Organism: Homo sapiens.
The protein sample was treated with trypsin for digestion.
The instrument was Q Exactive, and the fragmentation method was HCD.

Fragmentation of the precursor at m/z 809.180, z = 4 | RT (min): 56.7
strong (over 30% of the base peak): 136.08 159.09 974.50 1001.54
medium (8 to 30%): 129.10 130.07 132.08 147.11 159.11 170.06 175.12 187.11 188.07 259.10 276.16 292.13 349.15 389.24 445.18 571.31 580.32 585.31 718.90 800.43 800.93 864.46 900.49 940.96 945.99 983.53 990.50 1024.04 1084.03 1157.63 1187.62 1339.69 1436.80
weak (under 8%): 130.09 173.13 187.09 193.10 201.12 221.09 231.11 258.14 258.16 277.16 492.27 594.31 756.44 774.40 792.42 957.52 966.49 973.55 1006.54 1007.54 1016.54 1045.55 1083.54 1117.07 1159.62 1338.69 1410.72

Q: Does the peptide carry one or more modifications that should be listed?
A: None.

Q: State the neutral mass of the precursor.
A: 3232.691 Da, obtained as 4 × (m/z − 1.00728).

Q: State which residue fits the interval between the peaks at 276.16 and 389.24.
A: The gap is 113.08, which matches leucine or isoleucine (L/I), residue mass 113.08.

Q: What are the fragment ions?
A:
147.11 y1
276.16 y2
389.24 y3
1436.80 y12
718.90 y12(2+)
800.43 y13(2+)
864.46 y14(2+)
945.99 y15(2+)
974.50 y16(2+)
1024.04 y17(2+)
1117.07 y18(2+)
1016.54 y26(3+)
1045.55 y27(3+)
187.11 b2
756.44 b7
900.49 b9
1001.54 b10
1187.62 b11
594.31 b11(2+)
129.10 y1-18
130.09 y1-17
258.14 y2-18
983.53 b10-18
492.27 b10-18(2+)
585.31 b11-18(2+)
159.11 a2
973.55 a10
1159.62 a11
193.10 internal-GY-28
221.09 internal-GY
277.16 internal-YL
292.13 internal-YQ
349.15 internal-GYQ
136.08 imm(Y)
159.09 imm(W)
800.93 y13(2+) 13C

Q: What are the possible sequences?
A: VSSVRVQSGTWVGYQYPGYRGLQYLLEK, high, 99%

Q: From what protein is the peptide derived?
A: Beta-crystallin B2 (CRYBB2, P43320), residues 141 to 168.

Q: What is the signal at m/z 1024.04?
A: m/z: 1024.04 | Ion: y17(2+) | Description: the last 17 residues (VGYQYPGYRGLQYLLEK), charge 2+

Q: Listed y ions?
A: y1, y2, y3, y12, y13, y14, y15, y16, y17, y18, y26 and y27.